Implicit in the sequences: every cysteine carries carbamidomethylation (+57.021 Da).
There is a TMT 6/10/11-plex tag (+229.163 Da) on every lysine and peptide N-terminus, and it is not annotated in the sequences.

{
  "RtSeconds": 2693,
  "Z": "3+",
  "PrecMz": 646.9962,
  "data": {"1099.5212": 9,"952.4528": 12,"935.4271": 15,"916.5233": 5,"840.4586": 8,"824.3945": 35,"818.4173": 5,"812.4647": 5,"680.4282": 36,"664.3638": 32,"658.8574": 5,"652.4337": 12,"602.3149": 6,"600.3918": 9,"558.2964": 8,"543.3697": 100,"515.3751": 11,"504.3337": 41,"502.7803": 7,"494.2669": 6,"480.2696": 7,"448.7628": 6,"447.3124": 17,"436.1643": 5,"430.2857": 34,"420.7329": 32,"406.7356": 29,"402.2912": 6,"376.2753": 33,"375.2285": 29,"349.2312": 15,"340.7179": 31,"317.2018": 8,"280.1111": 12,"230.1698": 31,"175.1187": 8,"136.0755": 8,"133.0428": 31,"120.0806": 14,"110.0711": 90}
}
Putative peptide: SLLHCFQCCGAK
P(correct): 0.99
Formula: C77[13C]8H137N21[15N]2O22S3
Calculated monoisotopic mass: 1937.9680 Da
Share of listed intensity explained: 82%
Bond coverage: 11 of 11
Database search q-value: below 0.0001
Protein: Long-chain fatty acid transport protein 2 (Slc27a2, O35488)
Position in protein: 142-153
Organism: Mus musculus
Neutral mass: 1937.967 Da
Order not shown by the fragments: none
Assignments:
110.0711,Imm-H
120.0806,Imm-F
133.0428,Imm-C(cam)
230.1698,tag ion
317.2018,b1
340.7179,b4^2
376.2753,y1
402.2912,a2
420.7329,b5^2
430.2857,b2
436.1643,CFQ internal
447.3124,y2
494.2669,b6^2
504.3337,y3
515.3751,a3
543.3697,b3
558.2964,b7^2
652.4337,a4
664.3638,y4
680.4282,b4
812.4647,a5
824.3945,y5
840.4586,b5
935.4271,y6-NH3
952.4528,y6
1099.5212,y7

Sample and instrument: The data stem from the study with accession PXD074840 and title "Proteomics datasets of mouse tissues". In terms of species, the sample is from Mus musculus. Experimental condition: strain: C57BL/6N; sex: male and female mixed in TMT set. The digest was prepared with trypsin. Spectra from Orbitrap Exploris 240, fragmentation method HCD.